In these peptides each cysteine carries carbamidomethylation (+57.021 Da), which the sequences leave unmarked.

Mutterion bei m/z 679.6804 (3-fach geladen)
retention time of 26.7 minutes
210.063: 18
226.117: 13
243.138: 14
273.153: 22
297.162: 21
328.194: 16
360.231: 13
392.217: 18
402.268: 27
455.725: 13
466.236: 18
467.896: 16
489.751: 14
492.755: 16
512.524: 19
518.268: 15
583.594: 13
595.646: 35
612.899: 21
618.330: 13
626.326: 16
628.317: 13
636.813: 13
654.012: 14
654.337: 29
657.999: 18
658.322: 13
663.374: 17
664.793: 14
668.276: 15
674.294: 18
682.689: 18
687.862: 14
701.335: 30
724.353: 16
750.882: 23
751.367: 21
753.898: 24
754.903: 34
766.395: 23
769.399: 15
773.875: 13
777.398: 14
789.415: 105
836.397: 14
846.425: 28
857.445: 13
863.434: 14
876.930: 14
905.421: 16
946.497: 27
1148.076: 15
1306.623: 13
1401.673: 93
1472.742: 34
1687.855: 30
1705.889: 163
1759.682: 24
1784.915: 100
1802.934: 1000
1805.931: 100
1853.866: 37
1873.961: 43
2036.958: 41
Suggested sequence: YAPQATVNRIDNYEVVGK (favoured, 70%)
Precursor neutral mass: 2036.019 Da
Fragment assignments: 226.117 PQ internal, 402.268 y4, 492.755 b9-NH3++, 753.898 y13++, 789.415 y14++, 905.421 y8-H2O, 1687.855 y15-H2O, 1705.889 y15, 1784.915 y16-H2O, 1802.934 y16, 1873.961 y17

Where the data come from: Species listed for the study: Saccharomyces cerevisiae and Escherichia coli str. K-12 substr. W3110. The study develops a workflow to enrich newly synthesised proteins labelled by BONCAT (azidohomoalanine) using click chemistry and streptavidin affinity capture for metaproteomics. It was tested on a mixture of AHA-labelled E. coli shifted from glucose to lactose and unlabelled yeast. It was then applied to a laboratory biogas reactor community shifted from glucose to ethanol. Sample details: extract: newly synthesised protein eluate (amino acid-blocked streptavidin beads). The digest was prepared with trypsin. Measured on Bruker Daltonics timsTOF series.